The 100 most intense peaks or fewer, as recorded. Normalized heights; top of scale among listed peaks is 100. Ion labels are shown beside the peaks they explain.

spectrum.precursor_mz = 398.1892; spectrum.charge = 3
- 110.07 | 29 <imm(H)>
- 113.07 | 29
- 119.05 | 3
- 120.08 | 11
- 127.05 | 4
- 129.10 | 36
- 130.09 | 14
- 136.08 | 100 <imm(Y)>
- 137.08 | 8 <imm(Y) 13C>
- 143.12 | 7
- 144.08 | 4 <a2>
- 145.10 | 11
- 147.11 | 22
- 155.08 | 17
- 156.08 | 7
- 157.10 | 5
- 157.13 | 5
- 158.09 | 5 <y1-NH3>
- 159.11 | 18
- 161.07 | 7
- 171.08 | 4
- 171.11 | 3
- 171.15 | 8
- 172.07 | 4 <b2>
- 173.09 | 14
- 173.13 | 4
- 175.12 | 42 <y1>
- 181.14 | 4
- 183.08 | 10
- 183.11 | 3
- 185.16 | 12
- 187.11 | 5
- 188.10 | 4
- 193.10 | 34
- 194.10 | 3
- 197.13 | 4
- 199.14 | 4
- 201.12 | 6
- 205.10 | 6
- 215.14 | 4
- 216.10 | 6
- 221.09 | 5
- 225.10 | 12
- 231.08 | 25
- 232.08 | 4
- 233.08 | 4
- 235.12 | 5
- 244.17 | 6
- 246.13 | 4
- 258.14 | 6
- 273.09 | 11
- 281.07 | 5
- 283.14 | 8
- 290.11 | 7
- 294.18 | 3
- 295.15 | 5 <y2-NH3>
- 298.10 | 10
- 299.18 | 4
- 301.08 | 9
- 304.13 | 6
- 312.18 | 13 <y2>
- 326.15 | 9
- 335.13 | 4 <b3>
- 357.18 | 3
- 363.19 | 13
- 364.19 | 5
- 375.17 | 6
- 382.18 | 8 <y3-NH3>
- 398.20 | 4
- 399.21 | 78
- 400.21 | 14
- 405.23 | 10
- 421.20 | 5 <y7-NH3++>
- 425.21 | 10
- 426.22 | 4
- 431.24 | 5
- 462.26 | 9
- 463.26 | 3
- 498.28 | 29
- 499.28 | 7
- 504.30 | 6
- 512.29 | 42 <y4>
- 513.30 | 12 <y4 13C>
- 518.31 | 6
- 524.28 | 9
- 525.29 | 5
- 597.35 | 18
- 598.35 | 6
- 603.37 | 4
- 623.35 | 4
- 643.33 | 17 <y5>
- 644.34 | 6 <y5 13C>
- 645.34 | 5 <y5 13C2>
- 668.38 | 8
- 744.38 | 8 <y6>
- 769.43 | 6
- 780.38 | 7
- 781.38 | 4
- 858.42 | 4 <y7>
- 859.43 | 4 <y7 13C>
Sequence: NGYNTMISHR
Posterior probability: 0.99
Calculated mass: 1191.5455 Da
Error: +0.2 ppm
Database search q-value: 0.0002
Precursor neutral mass: 1191.546 Da
Residues the ladder does not order: N1-G2, I7-S8
Probable co-eluting peptide: EAGYTAVVSHR, charge 3, m/z 397.20; its peaks: y3 399.21, y4 498.28, y5 597.35, y6 668.38, y7 769.43

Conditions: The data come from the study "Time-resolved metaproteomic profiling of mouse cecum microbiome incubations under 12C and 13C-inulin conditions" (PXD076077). Protein cleavage by trypsin. Data were collected with HCD fragmentation on Orbitrap Fusion.